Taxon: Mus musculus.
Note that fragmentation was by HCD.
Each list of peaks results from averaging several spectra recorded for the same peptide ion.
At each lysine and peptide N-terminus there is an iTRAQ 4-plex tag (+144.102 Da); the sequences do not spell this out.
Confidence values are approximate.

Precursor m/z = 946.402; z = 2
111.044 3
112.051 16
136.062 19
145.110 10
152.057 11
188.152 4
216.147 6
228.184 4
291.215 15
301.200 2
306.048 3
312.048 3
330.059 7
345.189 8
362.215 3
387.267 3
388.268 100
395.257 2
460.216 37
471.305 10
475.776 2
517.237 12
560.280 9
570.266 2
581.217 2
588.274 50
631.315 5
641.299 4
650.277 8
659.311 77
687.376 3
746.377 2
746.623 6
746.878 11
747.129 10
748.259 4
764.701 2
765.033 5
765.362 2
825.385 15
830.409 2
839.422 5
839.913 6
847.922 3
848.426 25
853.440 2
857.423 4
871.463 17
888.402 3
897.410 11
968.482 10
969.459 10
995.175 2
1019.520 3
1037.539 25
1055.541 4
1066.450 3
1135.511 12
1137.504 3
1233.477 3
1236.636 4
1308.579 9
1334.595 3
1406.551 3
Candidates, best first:
1. AEDGAAPS(ph)PSSET(ph)PK - good
2. AEDGAAPS(ph)PSS(ph)ETPK - speculative
The doubt is over which residue is modified.
Modified residues: phosphorylation on S8 and phosphorylation on T13
Chemical formula: C67[13C]6H120N18[15N]2O34P2
Source protein: Myristoylated alanine-rich C-kinase substrate (Marcks, P26645)
Order taken from the database: P7-T13
Labelled peaks (top candidate):
111.044 3 ?
112.051 16 ?
136.062 19 ?
145.110 10 tag ion
152.057 11 ?
188.152 4 a1
216.147 6 b1
228.184 4 ?
291.215 15 y1
301.200 2 ?
306.048 3 ?
312.048 3 ?
330.059 7 ?
345.189 8 b2
362.215 3 ?
387.267 3 ?
388.268 100 y2
395.257 2 ?
460.216 37 b3
471.305 10 y3-98
475.776 2 ?
517.237 12 b4
560.280 9 a5
570.266 2 b5-18
581.217 2 ?
588.274 50 b5
631.315 5 a6
641.299 4 b6-18
650.277 8 ?
659.311 77 b6
687.376 3 y5-98
746.377 2 ?
746.623 6 ?
746.878 11 ?
747.129 10 ?
748.259 4 ?
764.701 2 ?
765.033 5 ?
765.362 2 ?
825.385 15 b8-98
830.409 2 ?
839.422 5 ?
839.913 6 ?
847.922 3 ?
848.426 25 ?
853.440 2 ?
857.423 4 ?
871.463 17 y7-98
888.402 3 ?
897.410 11 parent-98^2+
968.482 10 ?
969.459 10 ?
995.175 2 ?
1019.520 3 ?
1037.539 25 ?
1055.541 4 ?
1066.450 3 ?
1135.511 12 y9-98
1137.504 3 ?
1233.477 3 ?
1236.636 4 ?
1308.579 9 ?
1334.595 3 ?
1406.551 3 b13-98